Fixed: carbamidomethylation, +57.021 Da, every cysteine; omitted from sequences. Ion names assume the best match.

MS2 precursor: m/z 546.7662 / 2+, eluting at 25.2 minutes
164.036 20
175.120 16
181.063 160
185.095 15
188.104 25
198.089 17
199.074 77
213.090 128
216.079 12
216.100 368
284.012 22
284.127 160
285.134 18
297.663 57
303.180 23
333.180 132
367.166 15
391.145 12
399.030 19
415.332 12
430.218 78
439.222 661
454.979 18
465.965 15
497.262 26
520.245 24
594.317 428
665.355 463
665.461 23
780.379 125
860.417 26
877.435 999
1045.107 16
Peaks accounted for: 175.120 = y1, 303.180 = y2, 497.262 = y4, 594.317 = y5, 297.663 = y5^2, 665.355 = y6, 333.180 = y6^2, 780.379 = y7, 877.435 = y8, 439.222 = y8^2, 216.100 = b2, 860.417 = y8-NH3, 430.218 = y8-H2O^2, 198.089 = b2-H2O, 199.074 = b2-NH3, 188.104 = a2, 185.095 = int. PD-CO, 213.090 = int. PD, 284.127 = int. PDA
Top hit: SQPDAPGHQR 99%
Modified residues: none; Theoretical neutral mass: 1091.5108 Da; Backbone bonds with an ion: 7 of 9; Protein match: Vascular endothelial growth factor B (VEGFB, P49765); Protein's organism: Homo sapiens; Observed mass: 1091.518 Da

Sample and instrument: Taxon: Homo sapiens. Ion dissociation was performed by HCD.